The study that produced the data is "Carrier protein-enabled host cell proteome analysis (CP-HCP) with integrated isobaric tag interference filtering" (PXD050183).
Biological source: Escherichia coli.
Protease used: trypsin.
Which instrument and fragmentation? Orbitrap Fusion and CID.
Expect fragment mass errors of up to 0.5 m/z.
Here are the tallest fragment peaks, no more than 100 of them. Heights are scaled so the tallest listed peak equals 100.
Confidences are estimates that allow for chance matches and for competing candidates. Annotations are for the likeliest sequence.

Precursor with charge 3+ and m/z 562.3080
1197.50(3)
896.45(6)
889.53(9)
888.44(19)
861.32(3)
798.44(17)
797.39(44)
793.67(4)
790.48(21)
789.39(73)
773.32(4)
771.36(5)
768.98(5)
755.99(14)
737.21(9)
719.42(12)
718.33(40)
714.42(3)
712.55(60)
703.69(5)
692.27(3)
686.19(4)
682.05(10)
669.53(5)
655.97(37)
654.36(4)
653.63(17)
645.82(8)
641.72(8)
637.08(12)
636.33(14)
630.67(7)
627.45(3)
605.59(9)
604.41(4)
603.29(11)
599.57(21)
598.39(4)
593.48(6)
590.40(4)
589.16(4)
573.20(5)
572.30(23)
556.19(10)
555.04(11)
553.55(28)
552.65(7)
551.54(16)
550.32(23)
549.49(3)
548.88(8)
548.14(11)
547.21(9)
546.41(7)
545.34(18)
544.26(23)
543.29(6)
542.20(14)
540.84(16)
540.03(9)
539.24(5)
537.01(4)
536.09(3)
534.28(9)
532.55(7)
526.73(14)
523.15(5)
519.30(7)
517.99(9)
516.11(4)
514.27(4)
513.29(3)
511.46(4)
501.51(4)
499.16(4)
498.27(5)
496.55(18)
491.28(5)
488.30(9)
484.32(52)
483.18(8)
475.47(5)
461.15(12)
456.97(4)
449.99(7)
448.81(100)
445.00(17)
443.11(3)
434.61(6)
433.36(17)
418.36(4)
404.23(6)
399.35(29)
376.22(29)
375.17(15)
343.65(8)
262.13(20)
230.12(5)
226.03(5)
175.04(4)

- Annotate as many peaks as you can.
  175.04 (y1), 262.13 (y2), 375.17 (y3), 488.30 (y4), 603.29 (y5), 718.33 (y6), 789.39 (y7), 888.44 (y8), 445.00 (y8²⁺), 572.30 (b3), 797.39 (b5), 399.35 (b5²⁺), 896.45 (b6), 448.81 (b6²⁺), 484.32 (b7²⁺), 1197.50 (b9), 599.57 (b9²⁺), 655.97 (b10²⁺), 712.55 (b11²⁺), 755.99 (b12²⁺), 771.36 (y7-H2O), 544.26 (a3), 573.20 (b3 iso1), 604.41 (y5 iso1), 719.42 (y6 iso1), 790.48 (y7 iso1), 798.44 (b5 iso1), 889.53 (y8 iso1)

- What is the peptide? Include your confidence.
  (tmt)-INDPQVADDILSR 0.99

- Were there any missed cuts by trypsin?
  None.

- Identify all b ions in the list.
  b3, b5, b6, b7, b9, b10, b11 and b12.

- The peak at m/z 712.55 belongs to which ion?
  For m/z 712.55, the assignment is b11²⁺: the first 11 residues (INDPQVADDIL), charge 2+.

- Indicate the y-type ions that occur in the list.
  y1, y2, y3, y4, y5, y6, y7 and y8.